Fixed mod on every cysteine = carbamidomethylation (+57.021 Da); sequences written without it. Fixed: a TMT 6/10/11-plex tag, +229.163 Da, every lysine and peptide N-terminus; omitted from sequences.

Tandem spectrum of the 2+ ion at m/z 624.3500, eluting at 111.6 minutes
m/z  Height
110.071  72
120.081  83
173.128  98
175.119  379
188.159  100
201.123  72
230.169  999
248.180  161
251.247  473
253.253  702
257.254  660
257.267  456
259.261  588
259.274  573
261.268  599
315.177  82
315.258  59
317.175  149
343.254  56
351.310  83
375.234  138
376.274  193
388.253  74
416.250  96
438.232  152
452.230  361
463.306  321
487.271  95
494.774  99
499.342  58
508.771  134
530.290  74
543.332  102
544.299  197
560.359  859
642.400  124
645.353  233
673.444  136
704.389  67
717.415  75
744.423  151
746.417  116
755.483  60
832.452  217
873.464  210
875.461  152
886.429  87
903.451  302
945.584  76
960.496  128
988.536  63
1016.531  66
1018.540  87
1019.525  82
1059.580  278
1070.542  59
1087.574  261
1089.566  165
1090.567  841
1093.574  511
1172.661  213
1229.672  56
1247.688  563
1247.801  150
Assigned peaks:
175.12 → y1
230.17 → whole tag
375.23 → y3
388.25 → a1
416.25 → b1
544.30 → b2
645.35 → b3
704.39 → y6
744.42 → b4
832.45 → y7
873.46 → b5
960.50 → b6
1247.69 → precursor
Best candidate: WQTVESLR 0.90
Modified residues: only the fixed ones
Cleavages seen: 7 of 7
Source protein: Serine/threonine-protein kinase receptor (MGAL_10B078833, A0A8B6F5X5)
Protein positions: 441-448
Measured neutral mass: 1246.685 Da
Stretches of unproven order: none
Probably co-isolated: RVCEEIAILPSK (3+), giving y1 376.27, y2 463.31, y3 560.36, y4 673.44, b5 903.45, b6 1016.53, b7 1087.57

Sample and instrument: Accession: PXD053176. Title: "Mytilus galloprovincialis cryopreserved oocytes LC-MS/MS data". The sample was sourced from Mytilus galloprovincialis. Protein digestion was performed with trypsin. The instrument used was LTQ Orbitrap Elite.